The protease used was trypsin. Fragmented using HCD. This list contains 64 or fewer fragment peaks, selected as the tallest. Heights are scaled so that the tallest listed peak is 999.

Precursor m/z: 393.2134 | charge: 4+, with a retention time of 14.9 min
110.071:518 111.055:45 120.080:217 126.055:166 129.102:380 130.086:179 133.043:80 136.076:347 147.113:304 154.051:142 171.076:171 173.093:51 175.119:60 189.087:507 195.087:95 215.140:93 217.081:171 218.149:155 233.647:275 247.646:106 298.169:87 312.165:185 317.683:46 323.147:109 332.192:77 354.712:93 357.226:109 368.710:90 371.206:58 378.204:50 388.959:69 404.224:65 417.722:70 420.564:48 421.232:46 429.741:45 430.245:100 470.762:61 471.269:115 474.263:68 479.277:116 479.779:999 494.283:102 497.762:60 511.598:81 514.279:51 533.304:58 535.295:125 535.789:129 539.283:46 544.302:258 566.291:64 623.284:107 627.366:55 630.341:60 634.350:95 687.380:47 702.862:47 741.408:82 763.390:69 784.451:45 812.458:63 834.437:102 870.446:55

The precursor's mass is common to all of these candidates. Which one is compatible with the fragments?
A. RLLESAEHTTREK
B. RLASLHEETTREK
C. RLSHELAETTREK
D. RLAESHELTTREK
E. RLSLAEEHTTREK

C fits best. Compare the matched b and y ions: 4 for A, 6 for B, 14 for C, 4 for D and 5 for E.

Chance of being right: 0.99
Peak annotations:
110.071	immonium H
129.102	y1-H2O
130.086	y1-NH3
147.113	y1
247.646	b4²⁺
312.165	b5²⁺
317.683	y5²⁺
357.226	b3
368.710	b6²⁺
388.959	precursor-NH3⁴⁺
404.224	b7²⁺
417.722	y7²⁺
474.263	y8²⁺
494.283	b4
533.304	y4
634.350	y5
763.390	y6
834.437	y7